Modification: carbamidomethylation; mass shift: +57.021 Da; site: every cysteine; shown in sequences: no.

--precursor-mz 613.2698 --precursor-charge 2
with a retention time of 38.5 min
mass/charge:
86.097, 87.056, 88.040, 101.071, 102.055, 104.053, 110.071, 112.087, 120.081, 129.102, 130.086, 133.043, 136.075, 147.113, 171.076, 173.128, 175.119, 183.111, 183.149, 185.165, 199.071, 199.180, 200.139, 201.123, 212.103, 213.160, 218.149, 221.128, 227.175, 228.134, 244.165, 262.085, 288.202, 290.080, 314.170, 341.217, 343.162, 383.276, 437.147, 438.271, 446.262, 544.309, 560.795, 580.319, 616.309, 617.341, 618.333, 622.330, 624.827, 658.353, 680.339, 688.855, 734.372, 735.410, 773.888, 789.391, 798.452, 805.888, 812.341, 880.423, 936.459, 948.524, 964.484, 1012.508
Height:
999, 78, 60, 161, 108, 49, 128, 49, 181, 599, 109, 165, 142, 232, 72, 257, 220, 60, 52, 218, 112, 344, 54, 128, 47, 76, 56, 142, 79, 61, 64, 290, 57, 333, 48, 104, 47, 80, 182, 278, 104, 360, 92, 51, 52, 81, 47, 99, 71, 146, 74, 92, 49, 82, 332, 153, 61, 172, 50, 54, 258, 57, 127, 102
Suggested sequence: CEFMNPGGSVK
ID confidence: 99%
Mods: only the fixed ones; Monoisotopic mass: 1224.5267 Da; Precursor error: -1.4 ppm; Backbone bonds with an ion: 5 of 10; Protein match: Cystathionine beta-synthase (100115316, A0A7M7GAW2)
What each peak is: y1-H2O+ = 129.102; y6+ = 544.309; b2+ = 290.080; a2+ = 262.085; y9+ = 936.459; y1+ = 147.113; b3+ = 437.147; imm. F = 120.081; a1+ = 133.043; y8+ = 789.391; y7+ = 658.353; y1-NH3+ = 130.086; imm. E = 102.055; imm. N = 87.056; imm. M = 104.053; internal PGG = 212.103

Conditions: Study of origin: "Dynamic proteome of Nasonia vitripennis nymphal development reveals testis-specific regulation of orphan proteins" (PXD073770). The sample comes from Nasonia vitripennis. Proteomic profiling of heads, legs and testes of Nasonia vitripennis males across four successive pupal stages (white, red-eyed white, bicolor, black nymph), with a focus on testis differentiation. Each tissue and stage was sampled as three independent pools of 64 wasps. The enzyme used for digestion was trypsin. Run on Q Exactive HF.